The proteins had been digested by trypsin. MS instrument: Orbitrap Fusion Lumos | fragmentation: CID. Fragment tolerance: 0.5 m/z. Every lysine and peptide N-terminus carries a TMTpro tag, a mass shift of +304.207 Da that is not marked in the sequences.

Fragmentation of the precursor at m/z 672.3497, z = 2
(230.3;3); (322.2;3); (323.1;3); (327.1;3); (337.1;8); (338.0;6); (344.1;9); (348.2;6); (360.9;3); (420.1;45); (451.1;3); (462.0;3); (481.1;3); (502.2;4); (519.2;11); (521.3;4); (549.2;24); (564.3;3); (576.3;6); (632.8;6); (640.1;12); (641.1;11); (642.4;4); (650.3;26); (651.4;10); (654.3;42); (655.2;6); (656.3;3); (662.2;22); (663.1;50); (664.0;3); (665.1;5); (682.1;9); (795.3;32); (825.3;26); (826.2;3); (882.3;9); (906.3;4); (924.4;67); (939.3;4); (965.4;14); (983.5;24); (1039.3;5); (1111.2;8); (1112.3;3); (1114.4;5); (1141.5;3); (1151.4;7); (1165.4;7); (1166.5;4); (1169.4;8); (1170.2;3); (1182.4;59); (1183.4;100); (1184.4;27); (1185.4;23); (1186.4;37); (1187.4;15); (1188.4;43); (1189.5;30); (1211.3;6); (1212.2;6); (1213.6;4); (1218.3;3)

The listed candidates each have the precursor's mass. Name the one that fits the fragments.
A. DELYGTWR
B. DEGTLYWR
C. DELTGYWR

A - DELYGTWR. Matched b and y ions per candidate: 13 for A, 7 for B and 9 for C.

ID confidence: firm
Ions assigned:
462.0: y3 +TWR
519.2: y4 +G
682.1: y5 +Y
795.3: y6 +L
924.4: y7 +E
420.1: b1 +D
549.2: b2 +E
662.2: b3 +L
825.3: b4 +Y
882.3: b5 +G
983.5: b6 +T
1169.4: b7 +W
344.1: y2-NH3
502.2: y4-NH3
665.1: y5-NH3
906.3: y7-H2O
965.4: b6-H2O
1151.4: b7-H2O
521.3: a2
1141.5: a7
663.1: precursor-H2O 2+
826.2: b4 isotope